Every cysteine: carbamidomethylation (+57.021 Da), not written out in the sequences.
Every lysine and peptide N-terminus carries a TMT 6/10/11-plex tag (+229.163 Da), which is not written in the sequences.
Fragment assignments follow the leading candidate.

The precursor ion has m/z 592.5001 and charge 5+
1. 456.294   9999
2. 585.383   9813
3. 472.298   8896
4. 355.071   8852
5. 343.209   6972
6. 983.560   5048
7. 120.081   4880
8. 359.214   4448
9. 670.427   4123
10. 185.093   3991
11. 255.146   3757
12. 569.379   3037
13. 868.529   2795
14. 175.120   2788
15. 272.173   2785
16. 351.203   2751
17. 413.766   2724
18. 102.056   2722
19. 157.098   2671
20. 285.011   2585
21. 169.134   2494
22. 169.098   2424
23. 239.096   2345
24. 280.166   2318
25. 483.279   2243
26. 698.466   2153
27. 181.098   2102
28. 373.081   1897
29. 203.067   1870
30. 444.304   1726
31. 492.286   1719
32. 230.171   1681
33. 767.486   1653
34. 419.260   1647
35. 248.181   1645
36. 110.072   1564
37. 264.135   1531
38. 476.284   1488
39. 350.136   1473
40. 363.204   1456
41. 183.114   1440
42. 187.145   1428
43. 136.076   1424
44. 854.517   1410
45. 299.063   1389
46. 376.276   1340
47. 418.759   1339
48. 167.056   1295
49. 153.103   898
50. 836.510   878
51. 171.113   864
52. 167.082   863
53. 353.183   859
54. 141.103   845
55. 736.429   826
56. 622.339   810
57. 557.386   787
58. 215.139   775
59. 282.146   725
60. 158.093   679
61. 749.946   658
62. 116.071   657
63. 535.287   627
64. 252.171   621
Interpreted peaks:
- 175.12: y1
- 272.17: y2
- 343.21: y3
- 456.29: y4
- 569.38: y5
- 670.43: y6
- 868.53: y8
- 359.21: b1
- 472.30: b2
- 585.38: b3
- 698.47: b4
- 158.09: y1-NH3
- 255.15: y2-NH3
- 476.28: y9-H3PO4++
- 767.49: b5-H3PO4
- 854.52: b6-H3PO4
- 983.56: b7-H3PO4
- 444.30: a2
- 557.39: a3
- 141.10: internal-PA-CO
- 157.10: internal-PS-CO
- 167.08: internal-PS-H2O
- 169.10: internal-PA
- 171.11: internal-AV
- 185.09: internal-PS
- 187.15: internal-TL-CO
- 215.14: internal-TL
- 264.14: internal-PSP-H2O
- 282.15: internal-PSP
- 353.18: internal-PSPA
- 102.06: Imm-E
- 230.17: intact tag
First choice: ELILS[Phospho]SEPSPAVT[Phospho]PVT[Phospho]PTTLIAPR, 30% / ELILS[Phospho]SEPS[Phospho]PAVTPVT[Phospho]PTTLIAPR, 20% / ELILSS[Phospho]EPSPAVT[Phospho]PVT[Phospho]PTTLIAPR, 15% / ELILSS[Phospho]EPS[Phospho]PAVTPVT[Phospho]PTTLIAPR, 10%
Precursor neutral mass: 2957.464 Da

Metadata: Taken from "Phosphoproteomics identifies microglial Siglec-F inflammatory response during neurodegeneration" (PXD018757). The sample comes from Mus musculus. Sample conditions: method: TMT labelled, phosphopeptide enrichment, LC-MS/MS. Digest: trypsin. The spectra were recorded with HCD fragmentation.